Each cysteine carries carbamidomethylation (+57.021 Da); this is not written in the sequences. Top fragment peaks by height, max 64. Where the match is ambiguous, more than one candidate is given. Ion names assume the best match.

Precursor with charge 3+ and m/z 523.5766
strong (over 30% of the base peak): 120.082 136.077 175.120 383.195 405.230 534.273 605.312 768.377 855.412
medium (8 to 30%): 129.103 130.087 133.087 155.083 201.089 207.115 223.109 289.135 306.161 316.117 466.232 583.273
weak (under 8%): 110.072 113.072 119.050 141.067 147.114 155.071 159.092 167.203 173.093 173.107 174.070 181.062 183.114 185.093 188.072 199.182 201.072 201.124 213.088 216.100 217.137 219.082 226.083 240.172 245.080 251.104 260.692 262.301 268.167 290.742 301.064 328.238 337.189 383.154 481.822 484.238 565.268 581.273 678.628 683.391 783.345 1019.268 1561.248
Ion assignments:
y(5): 605.312
imm. Y: 136.077
y(4): 534.273
y(3): 405.230
y(1): 175.120
b(4): 383.195
y(6): 768.377
y(7): 855.412
internal SY-CO: 223.109
internal EA: 201.089
b(2): 155.083
y(2): 306.161
y(2)-NH3: 289.135
b(6): 583.273
internal DEA: 316.117
b(8)-H2O: 783.345
internal MS: 219.082
b(6)-H2O: 565.268
internal EA-CO: 173.093
a(3): 240.172
internal DE: 245.080
internal SY: 251.104
b(3): 268.167
internal MS-H2O: 201.072
Possible sequences:
1. PGIDEAMSYAEVMR (prob. 0.99)
Modified residues: none | Formula: C66H105N17O23S2 | Monoisotopic mass: 1567.7011 Da | Precursor mass error: +4.4 ppm | Share of listed intensity explained: 69% | Backbone bonds with an ion: 11 of 13 | Protein's organism: Homo sapiens | Measured neutral mass: 1567.708 Da | Residues the ladder does not order: P1-G2, E5-A6

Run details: Taxonomy: Homo sapiens. Tandem mass spectra were obtained by HCD.